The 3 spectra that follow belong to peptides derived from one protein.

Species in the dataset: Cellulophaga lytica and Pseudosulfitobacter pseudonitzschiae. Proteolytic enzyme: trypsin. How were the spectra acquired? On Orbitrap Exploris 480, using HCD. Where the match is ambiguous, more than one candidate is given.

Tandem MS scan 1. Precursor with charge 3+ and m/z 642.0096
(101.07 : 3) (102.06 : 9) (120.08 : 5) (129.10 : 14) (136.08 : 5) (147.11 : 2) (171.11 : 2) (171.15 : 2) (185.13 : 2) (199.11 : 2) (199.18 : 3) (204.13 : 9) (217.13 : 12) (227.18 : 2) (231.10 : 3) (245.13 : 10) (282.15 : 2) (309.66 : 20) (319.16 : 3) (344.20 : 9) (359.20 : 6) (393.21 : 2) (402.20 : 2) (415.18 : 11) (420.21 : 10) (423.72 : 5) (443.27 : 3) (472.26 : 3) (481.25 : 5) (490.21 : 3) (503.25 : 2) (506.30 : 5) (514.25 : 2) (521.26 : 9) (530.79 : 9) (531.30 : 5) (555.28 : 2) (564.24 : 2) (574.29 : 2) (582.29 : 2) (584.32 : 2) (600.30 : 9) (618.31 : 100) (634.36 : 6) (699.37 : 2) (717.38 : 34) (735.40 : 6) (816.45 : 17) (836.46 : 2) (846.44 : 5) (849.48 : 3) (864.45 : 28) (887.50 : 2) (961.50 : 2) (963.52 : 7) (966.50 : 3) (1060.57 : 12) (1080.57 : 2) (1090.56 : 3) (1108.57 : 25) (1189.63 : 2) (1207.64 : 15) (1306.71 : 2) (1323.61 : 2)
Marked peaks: {"y1 +K": 147.11, "y2 +G": 204.13, "y3 +D": 319.16, "y4 +T": 420.21, "y5 +T": 521.26, "y6 +P": 618.31, "y6^2+": 309.66, "y7 +V": 717.38, "y8 +V": 816.45, "y9 +F": 963.52, "y10 +P": 1060.57, "y10^2+": 530.79, "b3 +KYT": 393.21, "b4 +I": 506.30, "b5 +Q": 634.36, "b6 +T": 735.40, "b7 +E": 864.45, "b8 +P": 961.50, "b8^2+": 481.25, "b9 +F": 1108.57, "b10 +V": 1207.64, "b11 +V": 1306.71, "y1-18": 129.10, "y4-18": 402.20, "y5-18": 503.25, "y6-18": 600.30, "y7-18": 699.37, "b6-18^2+": 359.20, "b7-18": 846.44, "b7-18^2+": 423.72, "b9-18": 1090.56, "a7": 836.46, "a9": 1080.57, "internal PT-28": 171.11, "internal PT": 199.11, "internal PF-28": 217.13, "internal TE": 231.10, "internal PF": 245.13, "internal PFV": 344.20, "internal PTTD": 415.18, "internal PFVV": 443.27, "immonium Q": 101.07, "immonium E": 102.06, "immonium F": 120.08, "immonium Y": 136.08}
Best match: KYTIQTEPFVVPTTDGK
Estimated confidence: confident

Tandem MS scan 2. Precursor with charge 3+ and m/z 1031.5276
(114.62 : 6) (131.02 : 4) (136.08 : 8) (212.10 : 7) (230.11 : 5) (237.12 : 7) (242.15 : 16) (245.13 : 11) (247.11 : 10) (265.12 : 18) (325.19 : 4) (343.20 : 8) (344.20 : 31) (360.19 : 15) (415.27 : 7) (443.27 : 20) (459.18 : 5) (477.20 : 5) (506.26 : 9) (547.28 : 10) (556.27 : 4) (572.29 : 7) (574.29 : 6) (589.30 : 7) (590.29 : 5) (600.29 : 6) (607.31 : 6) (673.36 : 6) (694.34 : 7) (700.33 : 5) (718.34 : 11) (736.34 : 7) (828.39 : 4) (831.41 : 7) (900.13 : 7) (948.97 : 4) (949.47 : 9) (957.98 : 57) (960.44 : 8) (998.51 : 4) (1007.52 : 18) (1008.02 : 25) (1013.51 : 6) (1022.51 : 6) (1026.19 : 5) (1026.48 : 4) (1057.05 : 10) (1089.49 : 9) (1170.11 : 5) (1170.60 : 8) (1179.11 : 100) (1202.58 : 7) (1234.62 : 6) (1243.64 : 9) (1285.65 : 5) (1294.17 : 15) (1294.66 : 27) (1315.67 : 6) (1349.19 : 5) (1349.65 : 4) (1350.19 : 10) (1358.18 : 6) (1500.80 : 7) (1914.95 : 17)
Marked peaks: {"y6": 547.28, "y7 +F": 694.34, "y8 +H": 831.41, "y9 +E": 960.44, "y10 +E": 1089.49, "y11 +I": 1202.58, "y12 +L": 1315.67, "y14 +GK": 1500.80, "y18": 1914.95, "y18^2+": 957.98, "y19^2+ +V": 1007.52, "y20^2+ +V": 1057.05, "y22^2+ +PF": 1179.11, "y23^2+ +E": 1243.64, "y24^2+ +T": 1294.17, "y25^2+ +Q": 1358.18, "b2 +YT": 265.12, "b4 +IQ": 506.26, "b5 +T": 607.31, "b6 +E": 736.34, "y3-18": 344.20, "y18-18^2+": 948.97, "y18-17^2+": 949.47, "y19-18^2+": 998.51, "y22-18^2+": 1170.11, "y22-17^2+": 1170.60, "y23-18^2+": 1234.62, "y24-17^2+": 1285.65, "y25-18^2+": 1349.19, "y25-17^2+": 1349.65, "b2-18": 247.11, "b3-18": 360.19, "b5-18": 589.30, "b5-17": 590.29, "b6-18": 718.34, "a2": 237.12, "internal QT-18": 212.10, "internal QT": 230.11, "internal IQ": 242.15, "internal PF": 245.13, "internal TIQ-18": 325.19, "internal TIQ": 343.20, "internal PFVV": 443.27, "immonium Y": 136.08, "y19^2+ isotope": 1008.02}
Best match: YTIQTEPFVVPTTDGKLIEEHFGGATNK
Estimated confidence: confident

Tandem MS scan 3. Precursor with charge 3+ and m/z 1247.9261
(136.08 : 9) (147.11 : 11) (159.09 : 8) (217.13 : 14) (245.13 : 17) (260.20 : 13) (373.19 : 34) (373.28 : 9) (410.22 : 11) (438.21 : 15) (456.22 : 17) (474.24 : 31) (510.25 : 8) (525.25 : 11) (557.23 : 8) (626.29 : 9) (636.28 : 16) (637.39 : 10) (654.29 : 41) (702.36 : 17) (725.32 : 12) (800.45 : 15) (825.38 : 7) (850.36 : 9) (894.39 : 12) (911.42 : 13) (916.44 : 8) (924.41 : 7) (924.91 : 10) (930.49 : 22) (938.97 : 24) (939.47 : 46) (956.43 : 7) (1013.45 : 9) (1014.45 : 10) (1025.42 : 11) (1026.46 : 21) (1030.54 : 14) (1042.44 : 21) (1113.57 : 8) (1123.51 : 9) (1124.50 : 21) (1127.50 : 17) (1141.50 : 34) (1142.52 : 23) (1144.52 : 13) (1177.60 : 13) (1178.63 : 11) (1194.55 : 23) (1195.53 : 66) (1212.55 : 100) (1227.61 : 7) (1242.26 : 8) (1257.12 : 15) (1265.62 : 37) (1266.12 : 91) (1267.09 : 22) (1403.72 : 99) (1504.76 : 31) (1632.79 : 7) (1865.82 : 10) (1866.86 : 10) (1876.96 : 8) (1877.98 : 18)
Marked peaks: {"y1 +K": 147.11, "y2 +I": 260.20, "y3 +I": 373.28, "y5 +TY": 637.39, "y6 +Y": 800.45, "y8 +TE": 1030.54, "y9 +F": 1177.60, "y11 +PE": 1403.72, "y11^2+": 702.36, "y12 +T": 1504.76, "y13 +Q": 1632.79, "y15 +PF": 1876.96, "y15^2+": 938.97, "y21^2+": 1265.62, "b8": 911.42, "b9 +M": 1042.44, "b10 +V": 1141.50, "b11 +A": 1212.55, "b15^2+": 825.38, "b17 +SE": 1865.82, "y21-17^2+": 1257.12, "b8-17": 894.39, "b9-17": 1025.42, "b10-18": 1123.51, "b10-17": 1124.50, "b11-18": 1194.55, "b11-17": 1195.53, "b17-18^2+": 924.41, "b17-17^2+": 924.91, "a9": 1014.45, "p-17^3+": 1242.26, "internal PF-28": 217.13, "internal PF": 245.13, "internal PFQ": 373.19, "internal PPGW": 438.21, "internal PFQT": 474.24, "internal PPGWS": 525.25, "internal EYTY": 557.23, "internal PPGWSE": 654.29, "immonium Y": 136.08, "immonium W": 159.09, "y15^2+ isotope": 939.47, "y21^2+ isotope": 1266.12, "y15 isotope": 1877.98}
Best match: QQDMSIAHMVAPPGWSEPFQTPEFTEYTYIIK
Estimated confidence: confident

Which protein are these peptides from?
Cupin 2 conserved barrel domain protein (Celly_2194, F0RF40, Cellulophaga lytica).

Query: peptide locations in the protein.
KYTIQTEPFVVPTTDGK (4-20), YTIQTEPFVVPTTDGKLIEEHFGGATNK (5-32), QQDMSIAHMVAPPGWSEPFQTPEFTEYTYIIK (33-64).

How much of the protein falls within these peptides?
The covered part amounts to 61 of 122 residues (50%).